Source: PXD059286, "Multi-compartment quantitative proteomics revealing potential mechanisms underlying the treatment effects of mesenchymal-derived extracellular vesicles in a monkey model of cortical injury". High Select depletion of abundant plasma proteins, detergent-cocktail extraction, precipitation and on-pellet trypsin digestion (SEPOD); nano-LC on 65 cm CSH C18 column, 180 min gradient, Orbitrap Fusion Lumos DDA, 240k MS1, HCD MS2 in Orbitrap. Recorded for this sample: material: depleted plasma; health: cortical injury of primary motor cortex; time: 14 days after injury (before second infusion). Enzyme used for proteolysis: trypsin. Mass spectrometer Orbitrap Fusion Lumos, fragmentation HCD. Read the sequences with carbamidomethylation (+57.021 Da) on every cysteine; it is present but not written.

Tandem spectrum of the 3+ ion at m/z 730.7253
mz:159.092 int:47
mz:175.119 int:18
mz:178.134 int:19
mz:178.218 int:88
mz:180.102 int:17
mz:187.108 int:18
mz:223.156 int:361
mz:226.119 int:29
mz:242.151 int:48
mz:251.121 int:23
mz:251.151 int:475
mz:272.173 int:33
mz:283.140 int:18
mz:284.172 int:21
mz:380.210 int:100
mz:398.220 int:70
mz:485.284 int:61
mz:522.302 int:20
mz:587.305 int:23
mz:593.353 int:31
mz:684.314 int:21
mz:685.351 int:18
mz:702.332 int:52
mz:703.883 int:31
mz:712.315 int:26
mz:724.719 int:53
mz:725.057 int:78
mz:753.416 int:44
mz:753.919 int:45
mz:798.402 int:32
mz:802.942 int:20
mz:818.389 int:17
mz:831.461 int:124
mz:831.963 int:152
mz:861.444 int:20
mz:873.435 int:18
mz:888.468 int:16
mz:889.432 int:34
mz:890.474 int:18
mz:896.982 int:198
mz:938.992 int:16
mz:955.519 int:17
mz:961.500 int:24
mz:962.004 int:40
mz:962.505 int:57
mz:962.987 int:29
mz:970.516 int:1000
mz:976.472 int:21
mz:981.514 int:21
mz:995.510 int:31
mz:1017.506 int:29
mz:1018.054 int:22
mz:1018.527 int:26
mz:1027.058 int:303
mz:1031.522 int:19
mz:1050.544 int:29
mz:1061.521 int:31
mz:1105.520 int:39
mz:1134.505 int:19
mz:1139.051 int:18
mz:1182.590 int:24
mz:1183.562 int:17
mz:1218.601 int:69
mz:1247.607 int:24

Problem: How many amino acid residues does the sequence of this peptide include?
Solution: 20 amino acid residues.

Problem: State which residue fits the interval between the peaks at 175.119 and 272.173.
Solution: The distance between the peaks is 97.054, which fits the residue mass of proline (P), 97.053.

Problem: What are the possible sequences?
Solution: HLFMGVVSLRSPSGEALHPR
How sure: 0.99

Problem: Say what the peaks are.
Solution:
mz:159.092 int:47 [unassigned]
mz:175.119 int:18 [y1]
mz:178.134 int:19 [unassigned]
mz:178.218 int:88 [unassigned]
mz:180.102 int:17 [unassigned]
mz:187.108 int:18 [VS internal]
mz:223.156 int:361 [a2]
mz:226.119 int:29 [unassigned]
mz:242.151 int:48 [unassigned]
mz:251.121 int:23 [unassigned]
mz:251.151 int:475 [b2]
mz:272.173 int:33 [y2]
mz:283.140 int:18 [unassigned]
mz:284.172 int:21 [unassigned]
mz:380.210 int:100 [b3-H2O]
mz:398.220 int:70 [b3]
mz:485.284 int:61 [unassigned]
mz:522.302 int:20 [unassigned]
mz:587.305 int:23 [unassigned]
mz:593.353 int:31 [y5]
mz:684.314 int:21 [unassigned]
mz:685.351 int:18 [b6]
mz:702.332 int:52 [unassigned]
mz:703.883 int:31 [y13(2+)]
mz:712.315 int:26 [unassigned]
mz:724.719 int:53 [p-H2O(3+)]
mz:725.057 int:78 [p-NH3(3+)]
mz:753.416 int:44 [y14(2+)]
mz:753.919 int:45 [y14(2+) iso1]
mz:798.402 int:32 [unassigned]
mz:802.942 int:20 [unassigned]
mz:818.389 int:17 [unassigned]
mz:831.461 int:124 [y16(2+)]
mz:831.963 int:152 [y16(2+) iso1]
mz:861.444 int:20 [unassigned]
mz:873.435 int:18 [unassigned]
mz:888.468 int:16 [y17-NH3(2+)]
mz:889.432 int:34 [unassigned]
mz:890.474 int:18 [unassigned]
mz:896.982 int:198 [y17(2+)]
mz:938.992 int:16 [unassigned]
mz:955.519 int:17 [unassigned]
mz:961.500 int:24 [unassigned]
mz:962.004 int:40 [y18-NH3(2+)]
mz:962.505 int:57 [y18-NH3(2+) iso1]
mz:962.987 int:29 [unassigned]
mz:970.516 int:1000 [y18(2+)]
mz:976.472 int:21 [unassigned]
mz:981.514 int:21 [unassigned]
mz:995.510 int:31 [unassigned]
mz:1017.506 int:29 [unassigned]
mz:1018.054 int:22 [y19-H2O(2+)]
mz:1018.527 int:26 [unassigned]
mz:1027.058 int:303 [y19(2+)]
mz:1031.522 int:19 [unassigned]
mz:1050.544 int:29 [y10]
mz:1061.521 int:31 [unassigned]
mz:1105.520 int:39 [unassigned]
mz:1134.505 int:19 [unassigned]
mz:1139.051 int:18 [unassigned]
mz:1182.590 int:24 [unassigned]
mz:1183.562 int:17 [unassigned]
mz:1218.601 int:69 [unassigned]
mz:1247.607 int:24 [unassigned]